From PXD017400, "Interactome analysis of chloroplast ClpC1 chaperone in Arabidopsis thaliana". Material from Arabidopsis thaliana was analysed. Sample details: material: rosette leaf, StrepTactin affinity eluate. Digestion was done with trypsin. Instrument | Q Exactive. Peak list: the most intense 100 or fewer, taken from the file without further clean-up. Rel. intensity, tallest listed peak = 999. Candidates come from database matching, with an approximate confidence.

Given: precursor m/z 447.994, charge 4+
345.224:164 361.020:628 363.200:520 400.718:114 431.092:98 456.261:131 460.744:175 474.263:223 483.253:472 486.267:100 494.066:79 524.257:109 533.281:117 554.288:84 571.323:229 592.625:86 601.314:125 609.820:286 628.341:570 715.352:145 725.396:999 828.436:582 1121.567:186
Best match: K(+57.02)YHASAIHVPGPEVAR
ID confidence: 40%
Next best: KYH(+57.02)ASAIHVPGPEVAR (20%); (+57.02)-KYHASAIHVPGPEVAR (15%)
Positional isomers that this scan does not fully resolve.
Marked peaks for the first candidate:
* 345.224 = y3
* 474.263 = y4
* 571.323 = y5
* 628.341 = y6
* 725.396 = y7
* 363.200 = y7^2
* 715.352 = b6
* 828.436 = b7
* 483.253 = b8^2
* 609.820 = b11^2
* 456.261 = y4-H2O
* 554.288 = y5-NH3
* 601.314 = b11-NH3^2